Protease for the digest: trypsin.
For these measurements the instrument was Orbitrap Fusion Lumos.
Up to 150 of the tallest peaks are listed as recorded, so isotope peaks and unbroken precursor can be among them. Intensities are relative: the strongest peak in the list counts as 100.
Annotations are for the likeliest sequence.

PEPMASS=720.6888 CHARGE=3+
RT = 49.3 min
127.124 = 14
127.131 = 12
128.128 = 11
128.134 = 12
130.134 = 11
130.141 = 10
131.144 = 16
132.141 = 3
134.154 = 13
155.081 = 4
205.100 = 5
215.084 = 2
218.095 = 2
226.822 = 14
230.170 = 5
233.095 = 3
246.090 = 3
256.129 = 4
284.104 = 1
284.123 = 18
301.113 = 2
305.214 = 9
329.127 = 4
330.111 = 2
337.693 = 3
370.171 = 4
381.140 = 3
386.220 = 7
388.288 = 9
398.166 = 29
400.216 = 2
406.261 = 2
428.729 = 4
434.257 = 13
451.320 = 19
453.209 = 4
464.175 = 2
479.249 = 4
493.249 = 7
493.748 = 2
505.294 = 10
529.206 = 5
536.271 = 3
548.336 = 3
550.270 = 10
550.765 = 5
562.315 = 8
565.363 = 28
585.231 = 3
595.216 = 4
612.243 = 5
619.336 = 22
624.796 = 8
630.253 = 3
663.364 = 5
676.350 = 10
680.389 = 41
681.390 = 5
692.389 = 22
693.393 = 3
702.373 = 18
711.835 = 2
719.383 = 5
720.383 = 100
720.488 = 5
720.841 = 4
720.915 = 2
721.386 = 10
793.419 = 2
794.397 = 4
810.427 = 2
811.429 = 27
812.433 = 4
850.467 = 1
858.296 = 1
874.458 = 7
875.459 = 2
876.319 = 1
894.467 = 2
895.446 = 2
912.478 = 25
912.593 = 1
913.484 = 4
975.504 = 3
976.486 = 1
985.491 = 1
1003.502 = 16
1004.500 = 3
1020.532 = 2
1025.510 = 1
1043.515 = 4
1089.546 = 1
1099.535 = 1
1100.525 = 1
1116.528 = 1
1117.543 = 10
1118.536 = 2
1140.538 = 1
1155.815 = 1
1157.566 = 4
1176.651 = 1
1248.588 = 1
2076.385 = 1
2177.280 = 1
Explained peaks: reporter at 127.124 | reporter at 127.131 | reporter at 128.128 | reporter at 128.134 | reporter at 130.134 | reporter at 130.141 | reporter at 131.144 | reporter at 132.141 | reporter at 134.154 | PG internal at 155.081 | MT-CO internal at 205.100 | MT-H2O internal at 215.084 | NM-CO internal at 218.095 | MT internal at 233.095 | NM internal at 246.090 | GTP internal at 256.129 | PGE internal at 284.123 | GEN internal at 301.113 | cleaved tag at 305.214 | PGEN internal at 398.166 | a1 at 406.261 | b1 at 434.257 | y1 at 451.320 | b2 at 505.294 | PGENM internal at 529.206 | y2-NH3 at 548.336 | b3 at 562.315 | y2 at 565.363 | b4 at 619.336 | PGENMT internal at 630.253 | y3-NH3 at 663.364 | y3 at 680.389 | y3 13C at 681.390 | b5-H2O at 702.373 | y10-H2O++ at 711.835 | y4-H2O at 793.419 | y4-NH3 at 794.397 | y4 at 811.429 | y4 13C at 812.433 | b7 at 874.458 | b7 13C at 875.459 | y5-H2O at 894.467 | y5-NH3 at 895.446 | y5 at 912.478 | y5 13C at 913.484 | a8 at 975.504 | b8-H2O at 985.491 | b8 at 1003.502 | b8 13C at 1004.500 | y6-H2O at 1025.510 | y6 at 1043.515 | a9 at 1089.546 | b9-H2O at 1099.535 | b9-NH3 at 1100.525 | b9 at 1117.543 | y7-NH3 at 1140.538 | y7 at 1157.566 | b10 at 1248.588
Top hit: [+304.2071]-EAGGTPGENMTMDNK[+304.2071]
Posterior probability: 99%
Lower-ranked matches: none found
Modified residues: a TMTpro tag on the N-terminus and a TMTpro tag on K15
Calculated mass: 2159.0484 Da
Error: -1.8 ppm
Matched intensity: 63%
Neutral mass: 2159.045 Da
Order not shown by the fragments: T5-G7